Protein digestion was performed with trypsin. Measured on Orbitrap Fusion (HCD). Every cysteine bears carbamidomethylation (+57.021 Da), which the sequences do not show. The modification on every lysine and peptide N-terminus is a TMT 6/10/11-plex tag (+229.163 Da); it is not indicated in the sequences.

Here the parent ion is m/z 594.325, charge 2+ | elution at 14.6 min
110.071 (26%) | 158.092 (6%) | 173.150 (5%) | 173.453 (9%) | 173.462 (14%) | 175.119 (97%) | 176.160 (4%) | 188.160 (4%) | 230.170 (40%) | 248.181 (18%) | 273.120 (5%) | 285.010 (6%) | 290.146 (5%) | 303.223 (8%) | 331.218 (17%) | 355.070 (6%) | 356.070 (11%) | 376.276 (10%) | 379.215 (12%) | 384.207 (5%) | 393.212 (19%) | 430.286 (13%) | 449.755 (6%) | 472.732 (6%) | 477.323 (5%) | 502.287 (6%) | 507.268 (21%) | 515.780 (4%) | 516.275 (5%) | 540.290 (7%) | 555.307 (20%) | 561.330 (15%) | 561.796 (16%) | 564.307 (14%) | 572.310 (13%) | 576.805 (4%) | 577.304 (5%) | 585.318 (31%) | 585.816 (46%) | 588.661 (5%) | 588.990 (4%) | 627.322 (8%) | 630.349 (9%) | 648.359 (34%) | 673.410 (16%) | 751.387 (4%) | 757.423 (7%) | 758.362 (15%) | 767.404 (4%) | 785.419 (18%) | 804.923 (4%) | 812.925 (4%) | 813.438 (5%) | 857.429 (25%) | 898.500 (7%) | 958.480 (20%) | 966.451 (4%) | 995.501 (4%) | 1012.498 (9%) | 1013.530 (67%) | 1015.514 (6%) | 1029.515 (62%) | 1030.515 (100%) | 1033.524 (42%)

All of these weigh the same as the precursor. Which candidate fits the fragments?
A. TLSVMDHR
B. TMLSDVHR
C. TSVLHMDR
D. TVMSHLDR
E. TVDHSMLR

The answer is D. The matched b and y ions number 5 for A, 5 for B, 8 for C, 16 for D and 7 for E.

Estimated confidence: near certain, 99%
Peak assignments:
ion	m/z
y1	175.119
b7	1013.530
precursor-NH3²⁺	585.816
tag ion	230.170
b4	648.359
precursor-H2O²⁺	585.318
immonium H	110.071
y7	857.429
b7²⁺	507.268
b5²⁺	393.212
b5	785.419
b1	331.218
b3	561.330
y6	758.362
b2	430.286
b4-H2O	630.349
y5	627.322
a1	303.223
y4	540.290
a5	757.423
b6	898.500
y1-NH3	158.092
b6²⁺	449.755
y2	290.146
b5-H2O²⁺	384.207
y2-NH3	273.120
b5-H2O	767.404